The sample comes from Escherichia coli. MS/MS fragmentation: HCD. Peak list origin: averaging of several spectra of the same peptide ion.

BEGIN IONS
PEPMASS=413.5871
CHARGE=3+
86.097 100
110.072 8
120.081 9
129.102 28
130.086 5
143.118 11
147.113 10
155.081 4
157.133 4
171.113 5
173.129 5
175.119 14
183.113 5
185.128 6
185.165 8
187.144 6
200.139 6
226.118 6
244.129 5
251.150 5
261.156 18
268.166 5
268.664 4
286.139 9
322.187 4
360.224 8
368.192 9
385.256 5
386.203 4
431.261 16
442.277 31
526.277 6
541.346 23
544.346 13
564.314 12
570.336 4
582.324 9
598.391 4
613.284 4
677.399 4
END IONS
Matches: {"EGKAPVILAVNK": "99%"}
PTMs: none; Monoisotopic mass: 1237.7394 Da; Intensity explained: 63%; Species: Escherichia coli; Order taken from the database: E1-A4, P5-V6
Peak identities:
- immonium L/I, 86.097
- y1-18, 129.102
- y1-17, 130.086
- int(AV-28), 143.118
- y1, 147.113
- int(LA-28), 157.133
- int(AV), 171.113
- int(LA), 185.128
- int(KA), 200.139
- y2-17, 244.129
- y2, 261.156
- int(APV), 268.166
- y3, 360.224
- b4-18, 368.192
- b4, 386.203
- y4, 431.261
- y5, 544.346
- b6-18, 564.314
- b6, 582.324
- b7-18, 677.399